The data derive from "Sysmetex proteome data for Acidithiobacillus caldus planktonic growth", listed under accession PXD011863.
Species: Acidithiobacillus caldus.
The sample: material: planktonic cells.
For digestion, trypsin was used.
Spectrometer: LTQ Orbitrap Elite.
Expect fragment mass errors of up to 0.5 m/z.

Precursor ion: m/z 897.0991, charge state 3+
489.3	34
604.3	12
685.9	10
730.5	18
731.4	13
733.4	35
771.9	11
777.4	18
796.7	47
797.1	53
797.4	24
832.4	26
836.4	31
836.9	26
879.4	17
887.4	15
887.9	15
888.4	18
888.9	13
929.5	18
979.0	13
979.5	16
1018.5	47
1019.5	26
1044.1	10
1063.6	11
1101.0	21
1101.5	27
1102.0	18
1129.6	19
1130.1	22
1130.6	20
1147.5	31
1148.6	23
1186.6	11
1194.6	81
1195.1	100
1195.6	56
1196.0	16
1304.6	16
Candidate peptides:
1. STIPEQLRYSETHEWVEDLGSGR 90%
Molecular formula: C116H177N33O41
Explained intensity: 50%
Backbone bonds with an ion: 8 of 22
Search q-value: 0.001
Source protein: Glycine cleavage system H protein (gcvH, A0A1E7YV92)
Residues whose order the peaks leave open: S1-I3, P4-E11, T12-H13, L19-R23
Peak labels: y5 (489.3) | y6 (604.3) | y7 (733.4) | y8 (832.4) | y9 (1018.5) | y10 (1147.5) | y20++ (1194.6) | y20+++ (797.1) | b11 (1304.6) | b13++ (771.9) | b14++ (836.4) | b15++ (929.5) | b16++ (979.0) | b18++ (1101.0) | y10-H2O (1129.6) | y10-NH3 (1130.6) | y9 13C (1019.5) | y10 13C (1148.6)